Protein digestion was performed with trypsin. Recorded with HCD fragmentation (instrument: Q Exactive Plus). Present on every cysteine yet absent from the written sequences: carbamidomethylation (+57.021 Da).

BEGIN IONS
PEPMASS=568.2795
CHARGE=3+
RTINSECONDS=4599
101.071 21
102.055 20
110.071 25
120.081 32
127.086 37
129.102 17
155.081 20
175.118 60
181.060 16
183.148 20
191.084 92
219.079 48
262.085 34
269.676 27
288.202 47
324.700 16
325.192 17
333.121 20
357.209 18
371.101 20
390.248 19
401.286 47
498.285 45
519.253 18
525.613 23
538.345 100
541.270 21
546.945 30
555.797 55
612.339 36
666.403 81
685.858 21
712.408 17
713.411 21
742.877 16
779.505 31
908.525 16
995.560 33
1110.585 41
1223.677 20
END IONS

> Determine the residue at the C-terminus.
Arginine, written R.

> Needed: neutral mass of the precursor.
From (m/z − 1.00728) × 3 we get 1701.817 Da.

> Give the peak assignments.
175.118 is y1 | 288.202 is y2 | 401.286 is y3 | 538.345 is y4 | 269.676 is y4^2+ | 666.403 is y5 | 390.248 is y6^2+ | 908.525 is y7 | 995.560 is y8 | 498.285 is y8^2+ | 1110.585 is y9 | 555.797 is y9^2+ | 1223.677 is y10 | 612.339 is y10^2+ | 685.858 is y11^2+ | 742.877 is y12^2+ | 219.079 is b2 | 333.121 is b3 | 325.192 is y5-NH3^2+ | 155.081 is b2-CH4SO | 191.084 is a2 | 546.945 is precursor-CH4SO^3+ | 262.085 is internal-NM(ox) | 101.071 is immonium Q | 102.055 is immonium E | 110.071 is immonium H

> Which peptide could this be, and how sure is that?
#1 M(ox)ANM(ox)LDSEIQHIIR - 99%